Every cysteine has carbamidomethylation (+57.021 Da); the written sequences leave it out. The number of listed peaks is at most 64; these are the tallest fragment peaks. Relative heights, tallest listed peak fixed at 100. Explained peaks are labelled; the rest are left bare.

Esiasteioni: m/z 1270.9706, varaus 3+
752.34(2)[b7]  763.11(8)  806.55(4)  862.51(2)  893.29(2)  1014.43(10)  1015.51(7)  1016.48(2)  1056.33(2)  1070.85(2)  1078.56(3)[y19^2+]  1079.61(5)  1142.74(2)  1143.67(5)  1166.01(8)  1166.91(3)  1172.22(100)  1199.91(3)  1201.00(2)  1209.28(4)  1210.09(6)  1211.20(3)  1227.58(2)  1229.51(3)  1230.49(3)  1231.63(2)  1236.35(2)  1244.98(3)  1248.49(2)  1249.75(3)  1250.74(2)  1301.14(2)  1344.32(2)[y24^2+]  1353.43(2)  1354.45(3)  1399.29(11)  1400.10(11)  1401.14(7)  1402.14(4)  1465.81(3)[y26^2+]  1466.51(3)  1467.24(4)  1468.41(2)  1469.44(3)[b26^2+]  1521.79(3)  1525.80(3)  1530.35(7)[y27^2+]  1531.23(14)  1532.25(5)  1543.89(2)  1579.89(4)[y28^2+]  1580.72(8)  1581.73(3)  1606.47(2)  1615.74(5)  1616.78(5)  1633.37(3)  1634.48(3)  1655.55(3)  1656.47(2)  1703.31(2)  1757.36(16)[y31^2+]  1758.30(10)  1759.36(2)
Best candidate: ANIPWAVEENSTTLEWMVQSPPAFHTFGELPAIK (90%)
Modifications: none
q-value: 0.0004
Observed mass: 3809.890 Da
Residues the ladder does not order: A1-I3, P4-A6, E9-N10, S11-E15, W16-T26, F27-K34

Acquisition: Enzyme used for proteolysis: trypsin. Fragmentation | CID. MS2 resolution: low (0.5 m/z tolerance).